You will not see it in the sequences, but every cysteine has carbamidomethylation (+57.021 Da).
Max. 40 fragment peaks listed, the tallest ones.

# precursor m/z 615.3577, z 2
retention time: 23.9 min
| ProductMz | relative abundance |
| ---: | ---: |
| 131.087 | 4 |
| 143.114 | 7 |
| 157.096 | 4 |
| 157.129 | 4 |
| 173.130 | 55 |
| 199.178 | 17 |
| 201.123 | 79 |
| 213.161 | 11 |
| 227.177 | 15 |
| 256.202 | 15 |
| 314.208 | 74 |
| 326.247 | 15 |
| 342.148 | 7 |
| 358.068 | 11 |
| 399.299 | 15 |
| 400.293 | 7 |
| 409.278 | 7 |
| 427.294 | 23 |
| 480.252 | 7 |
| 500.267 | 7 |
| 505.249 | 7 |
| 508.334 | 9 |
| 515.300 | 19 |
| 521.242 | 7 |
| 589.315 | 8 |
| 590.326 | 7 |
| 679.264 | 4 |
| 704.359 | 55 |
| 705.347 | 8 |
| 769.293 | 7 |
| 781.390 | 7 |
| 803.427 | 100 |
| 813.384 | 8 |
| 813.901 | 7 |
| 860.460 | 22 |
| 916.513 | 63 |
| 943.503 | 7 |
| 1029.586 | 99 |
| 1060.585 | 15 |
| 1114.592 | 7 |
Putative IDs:
#1 TVLLVDDSIVR (90%)
Mods: none
Calculated mass: 1228.7027 Da
Explained intensity: 74%
Bond coverage: 4 of 10
Peak identities:
y6	704.359
y7	803.427
y8	916.513
y9	1029.586
y9²⁺	515.300
b2	201.123
b3	314.208
b4	427.294
b4-H2O	409.278
a2	173.130
a4	399.299
int. VL	213.161
int. LL	227.177
int. VLL	326.247

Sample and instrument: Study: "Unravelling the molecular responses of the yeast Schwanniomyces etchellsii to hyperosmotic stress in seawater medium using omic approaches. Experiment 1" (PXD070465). Experimental condition: organism: Schwanniomyces etchellsii; strain: CECT 11406; material: yeast cells. Digestion was done with trypsin. The mass spectrometer was TripleTOF 6600+.